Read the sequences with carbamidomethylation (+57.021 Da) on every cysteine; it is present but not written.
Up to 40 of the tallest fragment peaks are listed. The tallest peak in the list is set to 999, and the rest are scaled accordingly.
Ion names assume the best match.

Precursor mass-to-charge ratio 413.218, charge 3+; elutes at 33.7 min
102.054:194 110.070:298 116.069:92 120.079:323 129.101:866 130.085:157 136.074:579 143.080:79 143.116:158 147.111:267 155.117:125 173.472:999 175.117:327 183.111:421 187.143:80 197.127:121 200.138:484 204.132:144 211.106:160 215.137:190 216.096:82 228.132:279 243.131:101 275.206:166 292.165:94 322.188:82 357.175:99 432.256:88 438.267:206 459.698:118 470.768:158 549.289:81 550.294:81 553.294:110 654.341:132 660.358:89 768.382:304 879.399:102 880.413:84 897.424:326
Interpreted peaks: y(1)-H2O at 129.101 | imm(Y) at 136.074 | a(2) at 200.138 | y(7) at 897.424 | y(6) at 768.382 | b(2) at 228.132 | y(1) at 147.111 | y(3) at 438.267 | imm(E) at 102.054 | y(2) at 275.206 | b(2)-NH3 at 211.106 | y(1)-NH3 at 130.085 | y(5) at 654.341 | y(4) at 553.294 | internal NLE at 357.175
Match: LNLENTDYKK (99%)
Elemental formula: C54H88N14O19 | Calculated monoisotopic mass: 1236.6350 Da | Intensity explained: 49% | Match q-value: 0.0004 | Order not shown by the fragments: L1-N2

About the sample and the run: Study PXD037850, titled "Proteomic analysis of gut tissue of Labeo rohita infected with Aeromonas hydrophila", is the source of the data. Sample: Labeo rohita. Conditions of this sample: material: intestine tissue; treatment: vehicle (PBS injection); time: 48 hours post infection. Protease for the digest: trypsin. MS/MS on Orbitrap Fusion, fragmentation by HCD.